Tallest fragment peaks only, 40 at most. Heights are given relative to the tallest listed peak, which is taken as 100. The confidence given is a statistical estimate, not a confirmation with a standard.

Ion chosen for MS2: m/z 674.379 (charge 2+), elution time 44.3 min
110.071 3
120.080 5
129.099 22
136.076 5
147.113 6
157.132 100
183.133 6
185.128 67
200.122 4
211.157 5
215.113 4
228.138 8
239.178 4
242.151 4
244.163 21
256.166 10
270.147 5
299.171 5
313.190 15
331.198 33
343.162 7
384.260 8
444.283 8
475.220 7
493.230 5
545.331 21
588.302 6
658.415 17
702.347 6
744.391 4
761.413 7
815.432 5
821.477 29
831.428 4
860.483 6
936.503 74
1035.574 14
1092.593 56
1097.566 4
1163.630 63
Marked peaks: 136.076 (immonium Y) | 147.113 (y1) | 157.132 (a2) | 185.128 (b2) | 242.151 (int LAG) | 244.163 (y2) | 256.166 (b3) | 313.190 (b4) | 331.198 (y3) | 343.162 (int AGVD) | 444.283 (y4) | 493.230 (int DYLT) | 545.331 (y5) | 658.415 (y6) | 821.477 (y7) | 936.503 (y8) | 1035.574 (y9) | 1092.593 (y10) | 1163.630 (y11)
Proposed sequence: ALAGVDYLTISPK (secure)
PTMs: none
Theoretical neutral mass: 1346.7446 Da
Matched intensity: 81%
Bonds covered: 11 of 12
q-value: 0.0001
Neutral mass: 1346.743 Da
Order not shown by the fragments: A1-L2

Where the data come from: Proteins were cut into peptides with trypsin.